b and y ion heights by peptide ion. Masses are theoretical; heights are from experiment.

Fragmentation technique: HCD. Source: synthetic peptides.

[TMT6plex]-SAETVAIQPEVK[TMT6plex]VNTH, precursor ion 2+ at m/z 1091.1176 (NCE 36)
156.077, 7 <y(1)>
317.202, 23 <b(1)>
371.167, 7 <y(3)>
388.239, 16 <b(2)>
470.236, 5 <y(4)>
517.282, 48 <b(3)>
618.330, 50 <b(4)>
717.398, 64 <b(5)>
788.435, 100 <b(6)>
827.494, 20 <y(5)>
856.503, 27 <b(12)++>
897.502, 7 <y(14)++>
901.519, 61 <b(7)>
906.038, 18 <b(13)++>
926.562, 16 <y(6)>
963.059, 27 <b(14)++>
1013.583, 23 <b(15)++>
1029.578, 59 <b(8)>
1152.657, 91 <y(8)>
1255.673, 9 <b(10)>
1280.716, 18 <y(9)>
1393.800, 16 <y(10)>
1464.837, 18 <y(11)>

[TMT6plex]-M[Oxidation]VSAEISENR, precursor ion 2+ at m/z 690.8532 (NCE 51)
175.119, 100 <y(1)>
289.162, 83 <y(2)>
377.206, 13 <b(1)>
418.204, 17 <y(3)>
476.274, 4 <b(2)>
505.237, 16 <y(4)>
563.306, 6 <b(3)>
618.321, 32 <y(5)>
634.343, 5 <b(4)>
747.363, 6 <y(6)>
763.386, 7 <b(5)>
818.400, 17 <y(7)>
905.432, 9 <y(8)>
1004.501, 8 <y(9)>

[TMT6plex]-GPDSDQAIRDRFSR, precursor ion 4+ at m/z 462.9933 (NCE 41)
175.119, 25 <y(1)>
262.151, 11 <y(2)>
283.164, 49 <y(4)++>
287.192, 100 <b(1)>
317.182, 1 <y(7)+++>
340.677, 11 <y(5)++>
340.861, 4 <y(8)+++>
383.548, 66 <y(9)+++>
409.219, 24 <y(3)>
418.728, 1 <y(6)++>
421.890, 2 <y(10)+++>
450.901, 29 <y(11)+++>
475.270, 2 <y(7)++>
499.271, 98 <b(3)>
510.789, 3 <y(8)++>
521.594, 14 <y(13)+++>
558.951, 2 <b(13)+++>
574.818, 6 <y(9)++>
585.309, 7 <b(9)++>
586.303, 21 <b(4)>
642.823, 4 <b(10)++>
675.847, 3 <y(11)++>
680.347, 2 <y(5)>
701.330, 40 <b(5)>
733.361, 3 <y(12)++>
829.389, 3 <b(6)>
900.426, 1 <b(7)>

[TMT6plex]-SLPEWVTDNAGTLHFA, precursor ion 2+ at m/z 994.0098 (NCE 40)
237.123, 11 <y(2)>
317.202, 100 <b(1)>
374.182, 40 <y(3)>
430.286, 96 <b(2)>
487.266, 3 <y(4)>
527.339, 5 <b(3)>
645.336, 3 <y(6)>
656.382, 89 <b(4)>
830.416, 3 <y(8)>
842.461, 75 <b(5)>
941.529, 40 <b(6)>
1042.577, 9 <b(7)>
1157.604, 18 <b(8)>
1271.647, 8 <b(9)>
1342.684, 4 <b(10)>
1399.706, 5 <b(11)>
1500.753, 2 <b(12)>

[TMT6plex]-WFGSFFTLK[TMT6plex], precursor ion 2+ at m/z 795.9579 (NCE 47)
376.276, 81 <y(1)>
416.250, 100 <b(1)>
489.360, 35 <y(2)>
563.318, 30 <b(2)>
590.407, 24 <y(3)>
620.339, 28 <b(3)>
707.371, 42 <b(4)>
737.476, 10 <y(4)>
854.440, 20 <b(5)>
884.544, 4 <y(5)>
1001.508, 8 <b(6)>
1028.598, 5 <y(7)>
1102.556, 3 <b(7)>
1175.666, 3 <y(8)>

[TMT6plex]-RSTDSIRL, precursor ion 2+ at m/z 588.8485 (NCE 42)
132.102, 4 <y(1)>
288.203, 13 <y(2)>
345.193, 65 <b(4)++>
386.271, 20 <b(1)>
388.709, 25 <b(5)++>
401.287, 7 <y(3)>
445.251, 10 <b(6)++>
488.319, 90 <y(4)>
523.301, 58 <b(7)++>
574.351, 7 <b(3)>
689.378, 100 <b(4)>
704.394, 7 <y(6)>
776.410, 19 <b(5)>
791.426, 26 <y(7)>
889.494, 22 <b(6)>

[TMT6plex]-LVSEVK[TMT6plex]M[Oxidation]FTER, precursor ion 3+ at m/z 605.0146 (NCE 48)
175.119, 100 <y(1)>
304.162, 40 <y(2)>
343.254, 80 <b(1)>
405.209, 7 <y(3)>
442.323, 36 <b(2)>
529.355, 21 <b(3)>
552.278, 13 <y(4)>
557.865, 30 <b(6)++>
658.397, 43 <b(4)>
757.466, 14 <b(5)>

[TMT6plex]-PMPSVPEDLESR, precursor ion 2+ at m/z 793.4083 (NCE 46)
175.119, 76 <y(1)>
262.151, 92 <y(2)>
327.223, 10 <b(1)>
391.194, 8 <y(3)>
458.263, 64 <b(2)>
504.278, 100 <y(4)>
619.305, 26 <y(5)>
630.300, 17 <y(11)++>
642.348, 58 <b(4)>
741.417, 29 <b(5)>
845.400, 36 <y(7)>
944.468, 10 <y(8)>
1082.539, 12 <b(8)>
1128.553, 24 <y(10)>
1411.698, 5 <b(11)>

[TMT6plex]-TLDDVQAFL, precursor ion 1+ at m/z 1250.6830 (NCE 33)
331.218, 15 <b(1)>
444.302, 10 <b(2)>
559.329, 32 <b(3)>
577.334, 2 <y(5)>
674.356, 100 <b(4)>
773.424, 35 <b(5)>
901.483, 55 <b(6)>
972.520, 36 <b(7)>
1119.588, 16 <b(8)>

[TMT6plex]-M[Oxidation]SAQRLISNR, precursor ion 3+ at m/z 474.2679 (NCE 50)
175.119, 100 <y(1)>
289.162, 14 <y(2)>
376.194, 64 <y(3)>
377.206, 18 <b(1)>
379.735, 3 <y(6)++>
410.221, 2 <b(5)++>
443.764, 3 <y(7)++>
464.238, 9 <b(2)>
479.283, 26 <y(8)++>
489.278, 58 <y(4)>
522.799, 10 <y(9)++>
523.305, 7 <b(7)++>
535.275, 3 <b(3)>
602.362, 51 <y(5)>
1044.591, 1 <y(9)>

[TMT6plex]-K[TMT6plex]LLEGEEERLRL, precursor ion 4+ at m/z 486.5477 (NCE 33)
132.102, 2 <y(1)>
279.198, 11 <y(4)++>
288.203, 3 <y(2)>
294.218, 8 <b(1)++>
343.719, 100 <y(5)++>
350.760, 11 <b(2)++>
401.287, 8 <y(3)>
407.302, 16 <b(3)++>
408.240, 23 <y(6)++>
471.823, 26 <b(4)++>
500.334, 24 <b(5)++>
501.272, 15 <y(8)++>
514.968, 7 <b(9)+++>
552.663, 4 <b(10)+++>
564.855, 45 <b(6)++>
565.794, 4 <y(9)++>
622.336, 7 <y(10)++>
629.376, 65 <b(7)++>
678.878, 6 <y(11)++>
693.898, 4 <b(8)++>
815.473, 1 <y(6)>

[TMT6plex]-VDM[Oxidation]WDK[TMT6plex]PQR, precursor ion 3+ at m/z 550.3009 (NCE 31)
175.119, 11 <y(1)>
329.239, 3 <b(1)>
379.248, 100 <y(4)++>
400.230, 8 <y(3)>
436.761, 2 <y(5)++>
444.266, 27 <b(2)>
591.301, 2 <b(3)>
603.319, 19 <y(7)++>
625.336, 20 <b(6)++>
660.832, 2 <y(8)++>
737.892, 8 <b(8)++>
757.488, 2 <y(4)>
892.407, 20 <b(5)>

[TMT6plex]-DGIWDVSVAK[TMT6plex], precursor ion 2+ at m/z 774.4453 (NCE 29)
345.197, 35 <b(1)>
376.276, 31 <y(1)>
402.219, 7 <b(2)>
447.313, 29 <y(2)>
515.303, 49 <b(3)>
546.381, 14 <y(3)>
633.413, 40 <y(4)>
701.382, 19 <b(4)>
732.482, 88 <y(5)>
816.409, 100 <b(5)>
847.509, 31 <y(6)>
915.477, 29 <b(6)>
1002.509, 15 <b(7)>
1033.588, 44 <y(7)>
1101.578, 8 <b(8)>
1172.615, 18 <b(9)>
1203.693, 32 <y(9)>